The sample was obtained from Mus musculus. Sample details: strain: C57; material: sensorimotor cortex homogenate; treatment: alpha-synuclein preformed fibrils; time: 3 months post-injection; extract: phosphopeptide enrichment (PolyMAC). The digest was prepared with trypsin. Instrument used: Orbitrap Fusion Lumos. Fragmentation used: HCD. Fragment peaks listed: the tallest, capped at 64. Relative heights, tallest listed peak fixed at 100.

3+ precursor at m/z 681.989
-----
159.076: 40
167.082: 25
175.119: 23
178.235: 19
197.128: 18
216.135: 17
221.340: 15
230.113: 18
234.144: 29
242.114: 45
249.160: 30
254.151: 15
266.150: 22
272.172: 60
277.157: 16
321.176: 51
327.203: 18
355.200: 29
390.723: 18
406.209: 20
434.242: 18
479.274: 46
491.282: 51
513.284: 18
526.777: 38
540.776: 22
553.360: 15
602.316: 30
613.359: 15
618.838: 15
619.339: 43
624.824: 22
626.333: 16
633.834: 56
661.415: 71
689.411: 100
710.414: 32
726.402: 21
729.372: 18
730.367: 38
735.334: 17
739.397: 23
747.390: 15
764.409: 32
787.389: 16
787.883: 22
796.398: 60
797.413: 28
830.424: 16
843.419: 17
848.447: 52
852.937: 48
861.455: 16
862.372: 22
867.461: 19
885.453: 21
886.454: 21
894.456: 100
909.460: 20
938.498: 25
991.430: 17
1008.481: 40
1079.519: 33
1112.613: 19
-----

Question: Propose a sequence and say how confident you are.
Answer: SAT[Phospho]LDRIQAC[Carbamidomethyl]TQQGLSSK
Match confidence: probable

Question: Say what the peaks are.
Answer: y2 234.144; y3 321.176; y5 491.282; y6 619.339; y8 848.447; y9 1008.481; y10 1079.519; y14^2 796.398; y15^2 852.937; b2 159.076; y2-H2O 216.135; y6-NH3 602.316; y7-NH3 730.367; y14-H2O^2 787.389; y14-NH3^2 787.883; y16-H3PO4^2 894.456; b3-H3PO4 242.114; b4-H3PO4 355.200; b8-H3PO4 867.461; b8-H3PO4^2 434.242; b9-H3PO4 938.498; int. TQ 230.113

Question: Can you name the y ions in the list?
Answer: y2, y3, y5, y6, y8, y9, y10, y14 and y15.

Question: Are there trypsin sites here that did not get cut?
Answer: The number of missed sites is 1: after R6.

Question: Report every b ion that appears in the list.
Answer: b2.